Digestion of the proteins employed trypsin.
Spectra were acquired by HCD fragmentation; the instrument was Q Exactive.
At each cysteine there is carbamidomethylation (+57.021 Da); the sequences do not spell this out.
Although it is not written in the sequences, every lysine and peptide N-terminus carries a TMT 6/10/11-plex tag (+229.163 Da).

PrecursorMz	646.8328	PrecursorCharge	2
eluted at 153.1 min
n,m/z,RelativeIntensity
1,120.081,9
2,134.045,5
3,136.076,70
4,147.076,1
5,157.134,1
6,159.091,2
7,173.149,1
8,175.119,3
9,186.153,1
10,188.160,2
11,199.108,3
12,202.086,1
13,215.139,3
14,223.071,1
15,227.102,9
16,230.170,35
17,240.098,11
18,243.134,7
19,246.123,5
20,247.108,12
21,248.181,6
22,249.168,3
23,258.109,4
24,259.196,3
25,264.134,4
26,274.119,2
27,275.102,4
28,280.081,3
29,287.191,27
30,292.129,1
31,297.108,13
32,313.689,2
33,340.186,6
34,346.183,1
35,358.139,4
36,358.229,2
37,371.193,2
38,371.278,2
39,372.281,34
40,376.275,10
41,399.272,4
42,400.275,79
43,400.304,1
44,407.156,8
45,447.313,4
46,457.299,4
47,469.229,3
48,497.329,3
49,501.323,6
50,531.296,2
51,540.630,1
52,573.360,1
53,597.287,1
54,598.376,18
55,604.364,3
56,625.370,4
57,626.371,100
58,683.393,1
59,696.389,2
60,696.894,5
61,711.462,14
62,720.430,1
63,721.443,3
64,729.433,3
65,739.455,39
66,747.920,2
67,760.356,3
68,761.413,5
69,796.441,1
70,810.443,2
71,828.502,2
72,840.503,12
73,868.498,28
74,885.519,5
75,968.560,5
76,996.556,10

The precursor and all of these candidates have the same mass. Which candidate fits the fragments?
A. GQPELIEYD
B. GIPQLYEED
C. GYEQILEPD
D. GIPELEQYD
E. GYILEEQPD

Option D. For the b and y ions, the match counts are 4 for A, 4 for B, 2 for C, 9 for D and 2 for E.

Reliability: firm, 99%
Explained peaks: y1 (134.045); y2 (297.108); b1 (287.191); b2 (400.275); b3 (497.329); b4 (626.371); b5 (739.455); b6 (868.498); b7 (996.556); y3-H2O (407.156); b5-H2O (721.443); a1 (259.196); a2 (372.281); a4 (598.376); a5 (711.462); a6 (840.503); a7 (968.560); int PE-CO (199.108); int EL-CO (215.139); int PE (227.102); int EQ-H2O (240.098); int EL (243.134); int EQ (258.109); int QY-CO (264.134); int QY (292.129); int IPE (340.186); int LEQ (371.193); int PELE (469.229); int PELEQ (597.287); int PELEQY (760.356); imm Y (136.076); whole tag (230.170)